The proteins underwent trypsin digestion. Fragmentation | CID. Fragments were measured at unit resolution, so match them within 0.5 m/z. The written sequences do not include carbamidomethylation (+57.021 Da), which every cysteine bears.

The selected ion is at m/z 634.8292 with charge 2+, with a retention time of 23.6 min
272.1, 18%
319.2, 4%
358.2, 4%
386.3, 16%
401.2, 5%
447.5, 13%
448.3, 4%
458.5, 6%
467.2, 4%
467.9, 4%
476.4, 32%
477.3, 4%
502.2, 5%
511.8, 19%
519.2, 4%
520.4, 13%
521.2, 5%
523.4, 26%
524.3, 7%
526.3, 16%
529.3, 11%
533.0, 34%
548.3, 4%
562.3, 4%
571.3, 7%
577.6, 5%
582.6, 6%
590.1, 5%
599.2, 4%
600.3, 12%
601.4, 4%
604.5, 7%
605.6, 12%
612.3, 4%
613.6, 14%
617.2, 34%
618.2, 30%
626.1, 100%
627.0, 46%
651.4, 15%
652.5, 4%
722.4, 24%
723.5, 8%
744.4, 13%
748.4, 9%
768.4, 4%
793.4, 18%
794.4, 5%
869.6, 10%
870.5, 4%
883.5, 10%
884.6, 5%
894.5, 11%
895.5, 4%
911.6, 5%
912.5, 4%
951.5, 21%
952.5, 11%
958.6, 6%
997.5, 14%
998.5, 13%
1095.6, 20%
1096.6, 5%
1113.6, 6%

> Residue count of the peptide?
It has 12 residues.

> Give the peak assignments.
[(272.1, "y2+"), (386.3, "y3+"), (523.4, "y4+"), (651.4, "y5+"), (722.4, "y6+"), (793.4, "y7+"), (894.5, "y8+"), (951.5, "y9+"), (533.0, "y10++"), (883.5, "b9+"), (997.5, "b10+"), (529.3, "b6-H2O+"), (600.3, "b7-H2O+"), (476.4, "b5+ or y9++"), (626.1, "p-H2O++"), (524.3, "y4+ 13C"), (601.4, "b7-H2O+ 13C"), (652.5, "y5+ 13C"), (723.5, "y6+ 13C"), (794.4, "y7+ 13C"), (884.6, "b9+ 13C"), (895.5, "y8+ 13C"), (952.5, "y9+ 13C")]

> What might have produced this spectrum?
GFIGTAAQHNPR (very strong, 99%)